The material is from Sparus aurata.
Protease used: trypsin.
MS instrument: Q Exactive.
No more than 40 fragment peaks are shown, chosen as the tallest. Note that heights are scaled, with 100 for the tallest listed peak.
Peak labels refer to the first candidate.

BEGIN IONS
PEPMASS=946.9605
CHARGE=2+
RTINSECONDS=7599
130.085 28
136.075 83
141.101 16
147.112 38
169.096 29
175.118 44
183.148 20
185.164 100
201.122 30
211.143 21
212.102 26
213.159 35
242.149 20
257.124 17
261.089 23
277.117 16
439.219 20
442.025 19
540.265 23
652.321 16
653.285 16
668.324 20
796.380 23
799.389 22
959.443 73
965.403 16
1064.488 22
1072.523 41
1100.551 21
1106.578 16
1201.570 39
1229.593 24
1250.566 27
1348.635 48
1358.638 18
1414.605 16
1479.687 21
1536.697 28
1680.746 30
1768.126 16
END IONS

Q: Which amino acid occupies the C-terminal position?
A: K, lysine.

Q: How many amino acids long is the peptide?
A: It has 16 residues.

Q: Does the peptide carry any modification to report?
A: No reportable modification.

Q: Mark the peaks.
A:
m/z 147.112: y1
m/z 439.219: y3
m/z 540.265: y4
m/z 668.324: y5
m/z 796.380: y6
m/z 959.443: y7
m/z 1072.523: y8
m/z 1201.570: y9
m/z 1348.635: y10
m/z 1479.687: y11
m/z 1536.697: y12
m/z 1680.746: y14
m/z 213.159: b2
m/z 130.085: y1-NH3
m/z 185.164: a2
m/z 257.124: int. QQ
m/z 277.117: int. FE
m/z 136.075: Y immonium

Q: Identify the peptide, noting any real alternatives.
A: LVGSGMFEIYQQTYEK
Chance of being right: 0.99